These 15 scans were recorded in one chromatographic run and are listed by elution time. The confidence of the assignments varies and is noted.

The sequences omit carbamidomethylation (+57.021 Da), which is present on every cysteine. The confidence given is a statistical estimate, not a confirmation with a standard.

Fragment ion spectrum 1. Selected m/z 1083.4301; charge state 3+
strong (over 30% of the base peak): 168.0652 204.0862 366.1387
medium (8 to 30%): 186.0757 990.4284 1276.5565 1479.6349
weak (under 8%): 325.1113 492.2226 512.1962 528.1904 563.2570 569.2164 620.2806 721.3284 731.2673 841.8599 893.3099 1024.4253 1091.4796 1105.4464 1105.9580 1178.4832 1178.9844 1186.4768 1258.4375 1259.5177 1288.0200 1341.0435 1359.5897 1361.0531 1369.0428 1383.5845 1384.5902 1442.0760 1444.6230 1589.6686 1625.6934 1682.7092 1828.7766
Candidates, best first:
1. N[Glycan:HexNAc5Hex5Fuc1]ATPGDTGAGCQK - 90%
Peak labels:
- y4, 492.22
- y5, 563.26
- y6, 620.28
- y7, 721.33
- y10, 990.43
- y11, 1091.48
- HexNAc-2H2O oxonium, 168.07
- HexNAc-H2O oxonium, 186.08
- HexNAc oxonium, 204.09
- HexHexNAc oxonium, 366.14
- HexHexNAcFuc oxonium, 512.20
- Hex2HexNAc oxonium, 528.19
- Y2++, 841.86
- Y0, 1276.56
- Y1, 1479.63
- Y1+Fuc, 1625.69
- Y2, 1682.71
- Y2+Fuc, 1828.78

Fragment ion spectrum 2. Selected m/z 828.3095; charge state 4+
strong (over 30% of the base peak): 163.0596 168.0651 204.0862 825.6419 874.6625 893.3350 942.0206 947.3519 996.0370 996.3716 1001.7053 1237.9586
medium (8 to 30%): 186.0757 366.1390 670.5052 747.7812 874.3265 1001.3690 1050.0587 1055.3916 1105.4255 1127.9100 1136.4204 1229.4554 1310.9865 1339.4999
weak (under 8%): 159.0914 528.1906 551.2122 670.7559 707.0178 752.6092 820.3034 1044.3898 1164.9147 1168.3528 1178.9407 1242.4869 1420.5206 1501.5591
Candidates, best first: unassigned

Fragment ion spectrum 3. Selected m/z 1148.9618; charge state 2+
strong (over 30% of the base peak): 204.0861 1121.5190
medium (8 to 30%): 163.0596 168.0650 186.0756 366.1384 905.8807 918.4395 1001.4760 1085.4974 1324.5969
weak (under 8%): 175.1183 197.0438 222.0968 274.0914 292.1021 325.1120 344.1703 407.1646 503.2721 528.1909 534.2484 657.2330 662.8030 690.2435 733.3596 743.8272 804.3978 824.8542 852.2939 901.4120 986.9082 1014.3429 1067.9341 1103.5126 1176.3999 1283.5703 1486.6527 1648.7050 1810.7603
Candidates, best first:
1. NATEAAWR plus an N-glycan near 1378 Da; its composition is open - 90%
Peak labels:
- y1, 175.12
- y4, 503.27
- y6, 733.36
- y7, 804.40
- y2-NH3, 344.17
- HexNAc-2H2O oxonium, 168.07
- HexNAc-H2O oxonium, 186.08
- HexNAc oxonium, 204.09
- HexHexNAc oxonium, 366.14
- Hex2HexNAc oxonium, 528.19
- Y2++, 662.80
- Y3++, 743.83
- Y4++, 824.85
- Y5++, 905.88
- Y0, 918.44
- Y1, 1121.52
- Y2, 1324.60
- Y3, 1486.65
- Y4, 1648.71
- Y5, 1810.76

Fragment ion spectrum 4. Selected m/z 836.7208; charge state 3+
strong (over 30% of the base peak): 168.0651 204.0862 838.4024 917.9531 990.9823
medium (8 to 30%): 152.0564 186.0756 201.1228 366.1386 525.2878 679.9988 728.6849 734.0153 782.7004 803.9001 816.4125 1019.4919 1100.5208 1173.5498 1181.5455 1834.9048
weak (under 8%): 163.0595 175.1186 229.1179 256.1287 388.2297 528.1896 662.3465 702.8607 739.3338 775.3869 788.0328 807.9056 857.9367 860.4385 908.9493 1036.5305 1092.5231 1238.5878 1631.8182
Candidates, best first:
1. DLGPTLAN[Glycan:HexNAc2Hex2Fuc1]STHHNVR - 90%
Peak labels:
- y1, 175.12
- y3, 388.23
- y4, 525.29
- y5, 662.35
- b2, 229.12
- a2, 201.12
- HexNAc-2H2O oxonium, 168.07
- HexNAc-H2O oxonium, 186.08
- HexNAc oxonium, 204.09
- HexHexNAc oxonium, 366.14
- Hex2HexNAc oxonium, 528.19
- Y2+++, 680.00
- Y2+Fuc+++, 728.68
- Y3+++, 734.02
- Y4+++, 788.03
- Y0++, 816.41
- Y1++, 917.95
- Y1+Fuc++, 990.98
- Y2++, 1019.49
- Y2+Fuc++, 1092.52
- Y3++, 1100.52
- Y4++, 1181.55
- Y0, 1631.82
- Y1, 1834.90
- int. GPT, 256.13

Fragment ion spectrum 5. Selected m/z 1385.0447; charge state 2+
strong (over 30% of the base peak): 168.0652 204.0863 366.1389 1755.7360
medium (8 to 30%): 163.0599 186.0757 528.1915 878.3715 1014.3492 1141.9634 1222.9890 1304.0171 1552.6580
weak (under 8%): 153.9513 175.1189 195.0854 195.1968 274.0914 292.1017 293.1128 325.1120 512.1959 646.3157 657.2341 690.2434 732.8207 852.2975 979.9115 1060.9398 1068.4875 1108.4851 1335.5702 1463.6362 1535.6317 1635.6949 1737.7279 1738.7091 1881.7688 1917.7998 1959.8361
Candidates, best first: unknown

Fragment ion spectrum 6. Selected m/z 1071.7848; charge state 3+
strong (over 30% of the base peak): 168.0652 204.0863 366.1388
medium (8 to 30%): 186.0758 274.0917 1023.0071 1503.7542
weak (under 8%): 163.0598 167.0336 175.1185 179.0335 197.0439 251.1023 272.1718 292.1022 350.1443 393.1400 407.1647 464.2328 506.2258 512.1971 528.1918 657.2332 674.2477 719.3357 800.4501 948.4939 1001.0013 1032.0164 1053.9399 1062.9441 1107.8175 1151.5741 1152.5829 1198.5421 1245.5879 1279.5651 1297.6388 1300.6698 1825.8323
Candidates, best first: no confident match

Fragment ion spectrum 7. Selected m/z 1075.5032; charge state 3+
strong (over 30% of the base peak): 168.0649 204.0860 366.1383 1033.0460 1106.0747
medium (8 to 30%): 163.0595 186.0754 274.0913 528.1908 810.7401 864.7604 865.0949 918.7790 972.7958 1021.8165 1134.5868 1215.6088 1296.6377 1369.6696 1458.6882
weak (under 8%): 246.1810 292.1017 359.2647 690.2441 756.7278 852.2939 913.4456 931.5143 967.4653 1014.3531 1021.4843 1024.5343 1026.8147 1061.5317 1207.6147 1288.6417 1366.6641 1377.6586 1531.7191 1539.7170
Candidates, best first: unidentified

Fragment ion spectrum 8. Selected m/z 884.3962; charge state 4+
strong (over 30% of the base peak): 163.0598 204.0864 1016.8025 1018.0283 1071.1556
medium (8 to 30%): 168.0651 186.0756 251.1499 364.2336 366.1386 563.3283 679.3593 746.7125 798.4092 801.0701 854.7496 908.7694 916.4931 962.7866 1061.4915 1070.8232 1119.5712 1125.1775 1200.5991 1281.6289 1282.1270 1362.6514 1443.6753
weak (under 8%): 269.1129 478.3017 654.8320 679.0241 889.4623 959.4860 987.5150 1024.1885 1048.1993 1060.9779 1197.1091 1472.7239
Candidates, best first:
1. LHIAQPEN[Glycan:HexNAc2Hex8]NTHVALFK - 90%
Peak labels:
- y4, 478.30
- b2, 251.15
- b3, 364.23
- b5, 563.33
- HexNAc-2H2O oxonium, 168.07
- HexNAc-H2O oxonium, 186.08
- HexNAc oxonium, 204.09
- HexHexNAc oxonium, 366.14
- Y1+++, 679.02
- Y2+++, 746.71
- Y4+++, 854.75
- Y5+++, 908.77
- Y0++, 916.49
- Y1++, 1018.03
- Y2++, 1119.57
- Y3++, 1200.60
- Y4++, 1281.63
- Y5++, 1362.65
- Y1+++ isotope, 679.36
- Y4++ isotope, 1282.13

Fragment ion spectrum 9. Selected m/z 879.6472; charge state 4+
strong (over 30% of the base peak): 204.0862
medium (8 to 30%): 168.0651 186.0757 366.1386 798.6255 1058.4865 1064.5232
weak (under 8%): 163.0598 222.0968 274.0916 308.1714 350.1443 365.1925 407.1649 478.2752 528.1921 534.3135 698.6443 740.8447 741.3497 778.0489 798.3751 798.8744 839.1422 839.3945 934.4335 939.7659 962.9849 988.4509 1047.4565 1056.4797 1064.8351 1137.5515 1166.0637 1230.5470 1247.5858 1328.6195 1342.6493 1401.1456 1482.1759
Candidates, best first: unknown

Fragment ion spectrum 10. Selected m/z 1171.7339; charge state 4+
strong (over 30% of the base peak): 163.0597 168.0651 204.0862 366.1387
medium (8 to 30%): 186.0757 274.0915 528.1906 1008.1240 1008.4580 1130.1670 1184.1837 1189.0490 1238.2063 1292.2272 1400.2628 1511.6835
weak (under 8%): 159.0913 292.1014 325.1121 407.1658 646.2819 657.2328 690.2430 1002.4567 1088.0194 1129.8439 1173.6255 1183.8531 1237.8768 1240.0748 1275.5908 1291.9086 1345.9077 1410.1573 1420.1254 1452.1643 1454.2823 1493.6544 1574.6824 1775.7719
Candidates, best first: unassigned

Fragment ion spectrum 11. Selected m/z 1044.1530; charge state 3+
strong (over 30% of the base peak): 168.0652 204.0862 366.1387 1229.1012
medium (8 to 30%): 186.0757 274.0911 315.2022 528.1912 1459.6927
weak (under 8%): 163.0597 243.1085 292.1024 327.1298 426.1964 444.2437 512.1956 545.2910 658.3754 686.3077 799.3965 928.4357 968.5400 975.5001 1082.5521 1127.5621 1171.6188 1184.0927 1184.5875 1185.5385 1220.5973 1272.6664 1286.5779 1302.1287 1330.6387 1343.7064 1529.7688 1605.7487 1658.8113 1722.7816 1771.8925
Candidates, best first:
1. ADGTVNQIEGEATPVNLTEPAK carrying about 876 Da of N-glycan of unsettled composition - 90%
Peak labels:
- y3, 315.20
- y4, 444.24
- y5, 545.29
- y6, 658.38
- y9, 968.54
- b7, 686.31
- b8, 799.40
- b9, 928.44
- b12, 1185.54
- b13, 1286.58
- b4-H2O, 327.13
- b5-H2O, 426.20
- HexNAc-2H2O oxonium, 168.07
- HexNAc-H2O oxonium, 186.08
- HexNAc oxonium, 204.09
- HexHexNAc oxonium, 366.14
- HexHexNAcFuc oxonium, 512.20
- Hex2HexNAc oxonium, 528.19
- Y0++, 1127.56
- Y1++, 1229.10
- Y1+Fuc++, 1302.13
- Y2++, 1330.64
- int. NQ, 243.11

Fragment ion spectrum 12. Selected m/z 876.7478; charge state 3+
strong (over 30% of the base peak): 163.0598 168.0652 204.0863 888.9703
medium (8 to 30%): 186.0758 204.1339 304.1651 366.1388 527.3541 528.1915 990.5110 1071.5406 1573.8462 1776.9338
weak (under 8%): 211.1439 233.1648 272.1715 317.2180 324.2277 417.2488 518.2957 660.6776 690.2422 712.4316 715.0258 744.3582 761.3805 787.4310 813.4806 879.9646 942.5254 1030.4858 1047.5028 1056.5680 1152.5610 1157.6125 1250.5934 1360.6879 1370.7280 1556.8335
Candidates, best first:
1. GVFITN[Glycan:HexNAc2Hex4]ETGQPLIGK - 90%
Peak labels:
- y2, 204.13
- y3, 317.22
- y5, 527.35
- y7, 712.43
- y8, 813.48
- y9, 942.53
- y10, 1056.57
- y11, 1157.61
- b3, 304.17
- b4, 417.25
- b5, 518.30
- b7, 761.38
- b10, 1047.50
- b13, 1370.73
- b7-NH3, 744.36
- b10-NH3, 1030.49
- HexNAc-2H2O oxonium, 168.07
- HexNAc-H2O oxonium, 186.08
- HexNAc oxonium, 204.09
- HexHexNAc oxonium, 366.14
- Hex2HexNAc oxonium, 528.19
- Y2+++, 660.68
- Y0++, 787.43
- Y1++, 888.97
- Y2++, 990.51
- Y3++, 1071.54
- Y4++, 1152.56
- Y0, 1573.85
- Y1, 1776.93
- int. PL, 211.14
- int. PLI, 324.23

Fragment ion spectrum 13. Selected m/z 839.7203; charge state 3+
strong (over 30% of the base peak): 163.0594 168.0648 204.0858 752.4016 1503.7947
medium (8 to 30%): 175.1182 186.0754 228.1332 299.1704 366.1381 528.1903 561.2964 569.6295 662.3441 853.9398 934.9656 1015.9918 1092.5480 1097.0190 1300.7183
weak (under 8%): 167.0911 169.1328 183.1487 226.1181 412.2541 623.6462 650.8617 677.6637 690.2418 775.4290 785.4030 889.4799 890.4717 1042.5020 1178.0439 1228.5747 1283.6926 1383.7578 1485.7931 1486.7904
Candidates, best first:
1. LNAIN[Glycan:HexNAc2Hex5]ITSALDR - 90%
Peak labels:
- y1, 175.12
- y5, 561.30
- y6, 662.34
- y7, 775.43
- b2, 228.13
- b3, 299.17
- b4, 412.25
- HexNAc-2H2O oxonium, 168.06
- HexNAc-H2O oxonium, 186.08
- HexNAc oxonium, 204.09
- HexHexNAc oxonium, 366.14
- Hex2HexNAc oxonium, 528.19
- Y2+++, 569.63
- Y3+++, 623.65
- Y0++, 650.86
- Y4+++, 677.66
- Y1++, 752.40
- Y2++, 853.94
- Y3++, 934.97
- Y4++, 1015.99
- Y5++, 1097.02
- Y0, 1300.72
- Y1, 1503.79

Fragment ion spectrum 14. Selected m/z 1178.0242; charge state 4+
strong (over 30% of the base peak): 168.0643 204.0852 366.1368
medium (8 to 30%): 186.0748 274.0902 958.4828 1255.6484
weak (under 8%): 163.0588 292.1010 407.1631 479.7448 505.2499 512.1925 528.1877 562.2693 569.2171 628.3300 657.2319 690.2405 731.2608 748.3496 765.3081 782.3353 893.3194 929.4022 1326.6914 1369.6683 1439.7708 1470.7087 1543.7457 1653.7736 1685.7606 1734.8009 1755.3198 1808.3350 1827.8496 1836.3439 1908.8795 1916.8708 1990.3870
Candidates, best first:
1. NPNNDQVFPNGTLAPSIPIWGGSWR, glycosylated (about 1972 Da of glycan, composition uncertain) - 90%
Peak labels:
- y4, 505.25
- y5, 562.27
- y6, 748.35
- y8, 958.48
- y8++, 479.74
- y11, 1255.65
- y11++, 628.33
- y12, 1326.69
- y13, 1439.77
- b7, 782.34
- b8, 929.40
- b7-NH3, 765.31
- HexNAc-2H2O oxonium, 168.06
- HexNAc-H2O oxonium, 186.07
- HexNAc oxonium, 204.09
- HexHexNAc oxonium, 366.14
- HexHexNAcFuc oxonium, 512.19
- Hex2HexNAc oxonium, 528.19
- Y1++, 1470.71
- Y1+Fuc++, 1543.75

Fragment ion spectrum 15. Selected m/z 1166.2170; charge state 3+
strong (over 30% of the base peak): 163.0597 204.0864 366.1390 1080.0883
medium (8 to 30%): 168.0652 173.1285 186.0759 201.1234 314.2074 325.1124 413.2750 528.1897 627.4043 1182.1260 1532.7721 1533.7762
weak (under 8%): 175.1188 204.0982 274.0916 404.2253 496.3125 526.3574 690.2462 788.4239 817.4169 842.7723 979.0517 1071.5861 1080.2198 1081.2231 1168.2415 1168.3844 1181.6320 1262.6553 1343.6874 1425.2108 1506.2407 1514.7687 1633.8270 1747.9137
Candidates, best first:
1. SLLVLTPAGLTQMLN[Glycan:HexNAc2Hex7]QTR - 90%
Peak labels:
- y1, 175.12
- y3, 404.23
- b2, 201.12
- b3, 314.21
- b4, 413.28
- b5, 526.36
- b6, 627.40
- a2, 173.13
- HexNAc-2H2O oxonium, 168.07
- HexNAc-H2O oxonium, 186.08
- HexNAc oxonium, 204.09
- HexHexNAc oxonium, 366.14
- Hex2HexNAc oxonium, 528.19
- Y1++, 1080.09
- Y2++, 1181.63
- Y3++, 1262.66
- Y4++, 1343.69
- Y2++ isotope, 1182.13

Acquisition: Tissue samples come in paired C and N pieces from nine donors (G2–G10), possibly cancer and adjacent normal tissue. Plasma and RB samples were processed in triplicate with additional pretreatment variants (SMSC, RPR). The digesting enzyme was trypsin. The fragments were produced by HCD.